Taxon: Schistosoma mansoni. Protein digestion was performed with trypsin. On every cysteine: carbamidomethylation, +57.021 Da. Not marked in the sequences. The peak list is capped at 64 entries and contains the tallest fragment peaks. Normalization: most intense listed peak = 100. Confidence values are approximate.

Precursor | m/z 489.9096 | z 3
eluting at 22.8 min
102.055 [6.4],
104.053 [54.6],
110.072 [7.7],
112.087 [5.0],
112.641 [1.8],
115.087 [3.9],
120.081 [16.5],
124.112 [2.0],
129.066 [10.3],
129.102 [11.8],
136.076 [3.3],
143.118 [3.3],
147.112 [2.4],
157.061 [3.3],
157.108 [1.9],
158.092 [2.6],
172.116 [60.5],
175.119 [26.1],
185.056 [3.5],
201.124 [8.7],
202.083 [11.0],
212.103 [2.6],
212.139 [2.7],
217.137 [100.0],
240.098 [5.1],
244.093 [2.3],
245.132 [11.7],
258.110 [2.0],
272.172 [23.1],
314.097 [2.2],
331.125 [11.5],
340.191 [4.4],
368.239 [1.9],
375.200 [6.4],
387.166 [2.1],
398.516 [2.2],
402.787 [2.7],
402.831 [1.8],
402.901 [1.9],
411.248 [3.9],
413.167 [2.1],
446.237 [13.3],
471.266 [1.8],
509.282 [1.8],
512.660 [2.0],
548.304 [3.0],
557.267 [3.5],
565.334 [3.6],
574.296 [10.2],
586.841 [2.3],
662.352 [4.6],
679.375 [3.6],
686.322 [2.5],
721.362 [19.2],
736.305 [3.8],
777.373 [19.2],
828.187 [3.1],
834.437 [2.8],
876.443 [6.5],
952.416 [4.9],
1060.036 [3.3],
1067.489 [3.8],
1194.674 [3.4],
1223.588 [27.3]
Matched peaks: 175.119 y1, 272.172 y2, 565.334 y4, 679.375 y5, 340.191 y5²⁺, 1223.588 y10, 245.132 b2, 157.108 y1-H2O, 158.092 y1-NH3, 411.248 y3-NH3, 548.304 y4-NH3, 662.352 y5-NH3, 777.373 y6-NH3, 876.443 y7-NH3, 217.137 a2, 201.124 internal-LS, 202.083 internal-SN, 244.093 internal-NE, 331.125 internal-SNE, 102.055 imm E, 104.053 imm M, 110.072 imm H, 112.087 imm R-NH3
Best hit: MLSNEVDNHRPR (high)
PTMs: none; Chemical formula: C59H98N22O20S; Theoretical neutral mass: 1466.7048 Da; Mass error: +1.4 ppm; Cleavages seen: 5 of 11; Residues whose order the peaks leave open: M1-L2, S3-D7, H9-R10
Looks chimeric with: EQFQAAER [z=2] - 258.110 b2, 375.200 y3, 446.237 y4, 574.296 y5, 721.362 y6